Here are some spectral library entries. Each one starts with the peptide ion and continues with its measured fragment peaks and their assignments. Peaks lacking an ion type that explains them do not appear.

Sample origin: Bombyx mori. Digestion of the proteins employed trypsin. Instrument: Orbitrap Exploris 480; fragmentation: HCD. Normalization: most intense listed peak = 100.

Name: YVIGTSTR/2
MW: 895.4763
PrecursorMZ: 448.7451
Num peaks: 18
136.076 100 imm(Y)
158.094 2 y1-NH3
159.076 5 internal GT
171.113 3 internal IG
175.119 10 y1
235.144 82 a2
259.140 2 y2-NH3
263.139 23 b2
346.175 3 y3-NH3
363.199 4 y3
464.246 7 y4
503.256 5 y5-H2O
504.241 3 y5-NH3
521.267 56 y5
616.343 5 y6-H2O
617.330 4 y6-NH3
634.352 92 y6
733.422 9 y7
P(correct): 99%